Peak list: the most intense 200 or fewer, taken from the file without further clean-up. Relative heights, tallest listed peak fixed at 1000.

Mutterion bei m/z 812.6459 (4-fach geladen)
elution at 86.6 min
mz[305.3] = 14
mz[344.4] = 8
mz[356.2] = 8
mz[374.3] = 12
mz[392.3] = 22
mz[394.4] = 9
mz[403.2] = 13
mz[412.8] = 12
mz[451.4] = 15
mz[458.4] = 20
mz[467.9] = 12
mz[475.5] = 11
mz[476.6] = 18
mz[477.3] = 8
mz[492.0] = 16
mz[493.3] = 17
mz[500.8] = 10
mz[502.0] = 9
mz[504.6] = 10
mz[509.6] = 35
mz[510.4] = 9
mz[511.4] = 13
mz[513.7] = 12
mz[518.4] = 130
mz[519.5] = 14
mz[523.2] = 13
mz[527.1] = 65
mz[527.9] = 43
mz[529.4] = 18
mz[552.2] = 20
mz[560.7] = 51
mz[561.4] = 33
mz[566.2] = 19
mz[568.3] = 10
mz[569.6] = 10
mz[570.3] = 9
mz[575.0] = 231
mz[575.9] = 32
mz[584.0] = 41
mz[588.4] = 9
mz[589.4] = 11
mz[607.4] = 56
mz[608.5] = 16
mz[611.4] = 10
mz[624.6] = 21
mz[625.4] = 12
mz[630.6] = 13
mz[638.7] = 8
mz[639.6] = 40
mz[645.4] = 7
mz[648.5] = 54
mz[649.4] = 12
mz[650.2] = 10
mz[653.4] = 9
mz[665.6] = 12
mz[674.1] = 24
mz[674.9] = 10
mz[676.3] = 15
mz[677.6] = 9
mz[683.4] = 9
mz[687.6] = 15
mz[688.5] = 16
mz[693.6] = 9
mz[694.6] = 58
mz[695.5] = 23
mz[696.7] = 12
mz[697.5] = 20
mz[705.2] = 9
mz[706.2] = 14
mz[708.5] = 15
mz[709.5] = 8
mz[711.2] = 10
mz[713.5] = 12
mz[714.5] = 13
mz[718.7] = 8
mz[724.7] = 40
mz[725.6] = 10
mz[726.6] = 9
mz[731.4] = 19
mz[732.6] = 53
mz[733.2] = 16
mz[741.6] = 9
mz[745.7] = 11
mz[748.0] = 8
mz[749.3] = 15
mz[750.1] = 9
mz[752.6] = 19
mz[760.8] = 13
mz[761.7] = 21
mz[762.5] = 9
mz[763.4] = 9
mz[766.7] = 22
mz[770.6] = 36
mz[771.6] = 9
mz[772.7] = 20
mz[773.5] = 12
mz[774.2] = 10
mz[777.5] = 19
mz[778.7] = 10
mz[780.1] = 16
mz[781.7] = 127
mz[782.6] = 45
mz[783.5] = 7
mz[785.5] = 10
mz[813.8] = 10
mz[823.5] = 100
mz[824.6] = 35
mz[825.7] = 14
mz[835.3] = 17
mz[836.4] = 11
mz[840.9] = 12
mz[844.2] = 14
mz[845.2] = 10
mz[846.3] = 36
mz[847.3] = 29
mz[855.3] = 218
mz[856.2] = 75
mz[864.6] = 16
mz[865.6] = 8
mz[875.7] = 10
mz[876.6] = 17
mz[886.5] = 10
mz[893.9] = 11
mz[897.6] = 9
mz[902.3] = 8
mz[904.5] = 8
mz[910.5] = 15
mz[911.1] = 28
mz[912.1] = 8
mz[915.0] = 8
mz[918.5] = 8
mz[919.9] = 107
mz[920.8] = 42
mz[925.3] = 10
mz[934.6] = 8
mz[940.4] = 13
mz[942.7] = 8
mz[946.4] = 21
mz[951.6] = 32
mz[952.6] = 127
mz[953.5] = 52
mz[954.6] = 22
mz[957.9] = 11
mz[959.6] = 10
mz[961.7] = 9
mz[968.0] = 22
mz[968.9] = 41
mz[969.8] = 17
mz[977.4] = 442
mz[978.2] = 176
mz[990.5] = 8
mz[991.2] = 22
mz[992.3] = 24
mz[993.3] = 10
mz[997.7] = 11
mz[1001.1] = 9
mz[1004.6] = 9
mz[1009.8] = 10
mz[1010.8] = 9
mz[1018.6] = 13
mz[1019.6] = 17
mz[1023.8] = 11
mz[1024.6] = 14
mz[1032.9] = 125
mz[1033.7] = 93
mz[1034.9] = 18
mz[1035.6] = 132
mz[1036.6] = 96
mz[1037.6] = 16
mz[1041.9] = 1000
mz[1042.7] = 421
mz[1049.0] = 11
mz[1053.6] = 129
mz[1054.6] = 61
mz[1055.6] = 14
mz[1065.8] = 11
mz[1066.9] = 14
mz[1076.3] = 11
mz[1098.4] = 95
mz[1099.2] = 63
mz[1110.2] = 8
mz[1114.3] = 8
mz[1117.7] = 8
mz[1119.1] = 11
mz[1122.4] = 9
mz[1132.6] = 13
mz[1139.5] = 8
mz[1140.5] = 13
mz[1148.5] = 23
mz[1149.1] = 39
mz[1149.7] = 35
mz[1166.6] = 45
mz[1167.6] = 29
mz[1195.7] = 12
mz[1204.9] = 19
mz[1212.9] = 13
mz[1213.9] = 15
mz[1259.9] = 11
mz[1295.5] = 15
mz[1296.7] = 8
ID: (itraq8)-STNSEETIEDEFNTVLLAVGRDSC(cam)TR, 0.99
Chemical formula: C127[13C]7H219N38[15N]O52S | Theoretical neutral mass: 3246.5617 Da | Precursor error: -2.2 ppm | Matched intensity: 43% | Backbone bonds with an ion: 12 of 25 | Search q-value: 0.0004 | From protein: Thioredoxin reductase 1, cytoplasmic (Txnrd1, O89049) | Residues the ladder does not order: T2-N3, D10-E11, V15-R26
Explained peaks: 392.3 [b1] | 607.4 [b3] | 608.5 [b3 isotope] | 674.1 [y12 2+] | 694.6 [b4] | 695.5 [b4 isotope] | 724.7 [y13 2+] | 781.7 [y14 2+] | 823.5 [b5] | 824.6 [b5 isotope] | 855.3 [y15 2+] | 951.6 [b14 2+] | 952.6 [b6] | 953.5 [b6 isotope] | 977.4 [y17 2+] | 1032.9 [y18-H2O 2+ or y18-NH3 2+] | 1035.6 [b7-H2O] | 1041.9 [y18 2+] | 1053.6 [b7] | 1054.6 [b7 isotope] | 1098.4 [y19 2+] | 1166.6 [b8] | 1167.6 [b8 isotope]

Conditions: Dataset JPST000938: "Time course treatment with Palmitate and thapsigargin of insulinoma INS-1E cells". The sample is from Rattus rattus. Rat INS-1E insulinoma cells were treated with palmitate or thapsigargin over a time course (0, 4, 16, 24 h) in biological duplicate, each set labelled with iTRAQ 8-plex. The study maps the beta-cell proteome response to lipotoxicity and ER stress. Recorded for this sample: material: INS-1E insulinoma cells; strain: INS-1E. Cleaved with trypsin. Which instrument and fragmentation? LTQ Orbitrap Velos and CID. MS2 resolution: low (0.5 m/z tolerance).